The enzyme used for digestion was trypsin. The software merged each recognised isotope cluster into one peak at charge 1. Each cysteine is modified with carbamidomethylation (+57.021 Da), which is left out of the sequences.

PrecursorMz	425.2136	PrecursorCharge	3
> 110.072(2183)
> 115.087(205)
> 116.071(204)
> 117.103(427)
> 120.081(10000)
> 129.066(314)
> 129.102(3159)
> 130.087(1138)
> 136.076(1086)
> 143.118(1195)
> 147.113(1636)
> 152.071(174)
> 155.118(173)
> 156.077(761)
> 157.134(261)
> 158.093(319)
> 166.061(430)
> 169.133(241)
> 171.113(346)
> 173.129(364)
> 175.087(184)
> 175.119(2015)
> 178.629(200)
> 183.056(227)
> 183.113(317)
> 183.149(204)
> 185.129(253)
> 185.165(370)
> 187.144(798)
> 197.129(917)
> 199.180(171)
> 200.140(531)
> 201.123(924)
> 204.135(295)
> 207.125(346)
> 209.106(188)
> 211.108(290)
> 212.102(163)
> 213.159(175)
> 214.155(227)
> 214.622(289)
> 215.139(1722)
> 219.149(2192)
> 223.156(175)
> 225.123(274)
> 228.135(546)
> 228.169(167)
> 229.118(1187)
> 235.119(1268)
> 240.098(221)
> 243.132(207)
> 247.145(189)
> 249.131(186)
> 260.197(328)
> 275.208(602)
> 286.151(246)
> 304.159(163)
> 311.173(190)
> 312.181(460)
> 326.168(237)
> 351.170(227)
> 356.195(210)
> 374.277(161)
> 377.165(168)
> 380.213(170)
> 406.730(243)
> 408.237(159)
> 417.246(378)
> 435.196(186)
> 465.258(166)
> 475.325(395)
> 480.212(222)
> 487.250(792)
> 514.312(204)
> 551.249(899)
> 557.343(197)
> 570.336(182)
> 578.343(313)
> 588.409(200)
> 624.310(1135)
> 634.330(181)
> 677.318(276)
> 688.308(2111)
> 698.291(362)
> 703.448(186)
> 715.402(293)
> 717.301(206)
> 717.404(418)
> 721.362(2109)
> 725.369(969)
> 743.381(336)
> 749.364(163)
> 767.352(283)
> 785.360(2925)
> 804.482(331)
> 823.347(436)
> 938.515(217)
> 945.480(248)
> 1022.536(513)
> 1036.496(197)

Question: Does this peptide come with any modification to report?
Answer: Yes. The peptide carries the following: oxidation on M9.

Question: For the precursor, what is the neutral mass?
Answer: Taking the proton mass 1.00728 off the m/z and then multiplying by 3 gives 1272.619 Da.

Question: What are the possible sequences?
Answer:
  FVELPHAEM[Oxidation]GK [firm, 99%]

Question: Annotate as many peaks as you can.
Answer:
- imm(F), 120.081
- y1-18, 129.102
- y7, 785.360
- a2, 219.149
- imm(H), 110.072
- y6, 688.308
- y7-64, 721.362
- y1, 147.113
- y1-17, 130.087
- y6-64, 624.310
- y5, 551.249
- y5-64, 487.250
- y2, 204.135
- y7-18, 767.352
- y3, 351.170
- y4, 480.212
- b2, 247.145
- internal PHAE, 435.196

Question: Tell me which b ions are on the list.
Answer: b2.